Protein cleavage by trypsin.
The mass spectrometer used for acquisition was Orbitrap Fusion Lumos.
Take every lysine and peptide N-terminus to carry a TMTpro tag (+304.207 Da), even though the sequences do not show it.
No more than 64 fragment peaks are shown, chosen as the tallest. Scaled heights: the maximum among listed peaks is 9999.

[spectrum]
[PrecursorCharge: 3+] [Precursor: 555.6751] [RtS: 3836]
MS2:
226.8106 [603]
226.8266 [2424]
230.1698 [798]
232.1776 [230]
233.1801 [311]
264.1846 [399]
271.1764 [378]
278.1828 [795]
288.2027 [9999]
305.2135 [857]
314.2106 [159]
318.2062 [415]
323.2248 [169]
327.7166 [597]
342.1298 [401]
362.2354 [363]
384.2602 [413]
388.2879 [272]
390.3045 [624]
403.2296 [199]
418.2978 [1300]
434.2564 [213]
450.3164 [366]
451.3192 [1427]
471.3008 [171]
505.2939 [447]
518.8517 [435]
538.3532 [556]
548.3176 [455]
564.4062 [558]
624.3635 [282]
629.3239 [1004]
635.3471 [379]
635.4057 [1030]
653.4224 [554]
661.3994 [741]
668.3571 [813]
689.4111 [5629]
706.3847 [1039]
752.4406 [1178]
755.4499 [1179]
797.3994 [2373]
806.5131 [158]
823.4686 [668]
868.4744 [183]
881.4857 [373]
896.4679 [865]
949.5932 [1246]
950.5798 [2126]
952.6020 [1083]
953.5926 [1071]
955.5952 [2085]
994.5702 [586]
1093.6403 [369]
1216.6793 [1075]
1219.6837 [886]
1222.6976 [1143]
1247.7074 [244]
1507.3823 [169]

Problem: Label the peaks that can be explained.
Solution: y2 at 288.20; y3 at 403.23; y5 at 629.32; y10++ at 624.36; b1 at 418.30; b2++ at 278.18; b3++ at 327.72; b4++ at 384.26; b6++ at 518.85; b9++ at 689.41; y2-NH3 at 271.18; y7-NH3 at 881.49; y8-NH3 at 994.57; y9-NH3 at 1093.64; a1 at 390.30; internal-PED at 342.13; tag ion at 305.21

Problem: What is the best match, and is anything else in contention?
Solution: {"LHVLLRPEDLR": "firm, 99%"}

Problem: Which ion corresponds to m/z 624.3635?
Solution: The identity of the m/z 624.3635 peak is y10++: the last 10 residues (HVLLRPEDLR), charge 2+.

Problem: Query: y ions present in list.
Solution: y2, y3, y5 and y10.